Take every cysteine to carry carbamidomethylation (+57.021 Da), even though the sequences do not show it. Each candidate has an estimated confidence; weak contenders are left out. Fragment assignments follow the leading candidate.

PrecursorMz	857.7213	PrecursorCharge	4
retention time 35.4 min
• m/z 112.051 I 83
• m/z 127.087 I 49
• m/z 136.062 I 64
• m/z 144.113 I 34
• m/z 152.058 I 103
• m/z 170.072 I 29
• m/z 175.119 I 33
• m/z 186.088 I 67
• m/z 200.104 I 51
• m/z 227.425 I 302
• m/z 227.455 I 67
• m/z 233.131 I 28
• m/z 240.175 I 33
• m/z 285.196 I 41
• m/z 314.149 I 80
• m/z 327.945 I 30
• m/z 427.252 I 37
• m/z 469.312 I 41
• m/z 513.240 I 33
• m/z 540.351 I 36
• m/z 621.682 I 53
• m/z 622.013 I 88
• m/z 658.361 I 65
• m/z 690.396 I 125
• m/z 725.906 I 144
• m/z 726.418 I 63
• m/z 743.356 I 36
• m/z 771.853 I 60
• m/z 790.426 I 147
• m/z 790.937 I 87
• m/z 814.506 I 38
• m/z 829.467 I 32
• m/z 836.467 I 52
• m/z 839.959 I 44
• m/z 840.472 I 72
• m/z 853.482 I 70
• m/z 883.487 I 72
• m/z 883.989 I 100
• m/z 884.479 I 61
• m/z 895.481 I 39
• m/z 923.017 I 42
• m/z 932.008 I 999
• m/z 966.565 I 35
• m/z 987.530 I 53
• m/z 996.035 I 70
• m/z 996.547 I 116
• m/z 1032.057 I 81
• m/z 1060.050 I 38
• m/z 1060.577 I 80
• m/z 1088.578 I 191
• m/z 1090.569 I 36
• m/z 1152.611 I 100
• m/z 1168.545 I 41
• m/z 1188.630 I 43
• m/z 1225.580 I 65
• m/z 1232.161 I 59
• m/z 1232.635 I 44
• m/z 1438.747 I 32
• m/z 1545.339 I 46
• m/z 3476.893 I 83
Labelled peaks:
a1+	144.113
y1+	175.119
internal-QG	186.088
internal-AQ	200.104
b2+	285.196
internal-QGQ	314.149
b8++	427.252
b4+	469.312
b5+	540.351
y18+++	621.682
y18+++ isotope	622.013
y13++	690.396
y14++	725.906
y15++	790.426
b8-NH3+	836.467
y16++	839.959
b8+	853.482
y17++	883.487
y17++ isotope	883.989
y18-H2O++	923.017
y18++	932.008
b9+	966.565
y19-NH3++	987.530
y19++	996.035
y21++	1060.050
y22++	1088.578
y23++	1152.611
Best hit: K[Carbamyl]ILAAQGQLSAQGGAQPSVEAPAAPRPTATQLTR
Probability: 40%
Observed mass: 3426.856 Da

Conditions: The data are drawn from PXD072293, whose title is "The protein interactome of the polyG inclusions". Taxonomy: Homo sapiens. The sample: strain: HEK293T; material: cells; genotype: nuclear polyG-EGFP overexpression; treatment: transfection with polyG-EGFP plasmid; time: 48 hours post transfection; extract: purified sarcosyl-insoluble inclusion fraction. The digesting enzyme was trypsin. Instrument = timsTOF Pro; fragmentation = HCD.